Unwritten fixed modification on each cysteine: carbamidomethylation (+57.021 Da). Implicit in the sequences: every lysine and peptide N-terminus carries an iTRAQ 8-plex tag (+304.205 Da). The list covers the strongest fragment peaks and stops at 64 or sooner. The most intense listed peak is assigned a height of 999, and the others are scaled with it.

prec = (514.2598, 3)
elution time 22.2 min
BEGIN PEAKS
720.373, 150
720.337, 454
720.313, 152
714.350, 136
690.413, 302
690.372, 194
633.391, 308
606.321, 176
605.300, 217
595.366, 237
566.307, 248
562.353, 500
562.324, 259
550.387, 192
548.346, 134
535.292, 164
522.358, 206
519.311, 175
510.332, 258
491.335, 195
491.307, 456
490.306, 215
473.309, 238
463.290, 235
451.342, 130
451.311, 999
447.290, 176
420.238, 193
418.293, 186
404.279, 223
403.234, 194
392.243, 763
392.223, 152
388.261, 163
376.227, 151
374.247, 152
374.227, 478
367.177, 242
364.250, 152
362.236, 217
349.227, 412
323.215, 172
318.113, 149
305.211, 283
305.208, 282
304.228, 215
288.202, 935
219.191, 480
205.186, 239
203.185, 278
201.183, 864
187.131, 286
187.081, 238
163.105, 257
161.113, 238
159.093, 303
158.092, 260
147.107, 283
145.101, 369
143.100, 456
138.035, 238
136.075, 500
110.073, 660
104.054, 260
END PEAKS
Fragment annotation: y2 = 288.202, y3 = 403.234, y5 = 605.300, y6 = 720.337, b1 = 392.243, b2 = 491.307, b3 = 562.353, b4 = 633.391, b5 = 690.413, y1-NH3 = 158.092, b2-H2O = 473.309, a1 = 364.250, internal-MN[Deamidated]A = 318.113, imm(M) = 104.054, cleaved tag = 305.211
Peptide: SVAAGMN[Deamidated]AMDLR
Confidence: likely
Lower-ranked matches: SVAAGMNAMDLR as its M+1 isotope, long shot
Either deamidation, or the instrument picked a heavier isotope.
Precursor neutral mass: 1539.758 Da

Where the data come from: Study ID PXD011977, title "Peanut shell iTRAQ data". The sample material stems from Arachis hypogaea. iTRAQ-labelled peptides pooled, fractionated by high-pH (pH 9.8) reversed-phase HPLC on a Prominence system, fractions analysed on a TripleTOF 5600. Experimental condition: run type: fraction series; material: shell; extract: high-pH reversed-phase peptide fraction; itraq channels: mixed treatment conditions. Digested with trypsin. Acquired on TripleTOF 5600.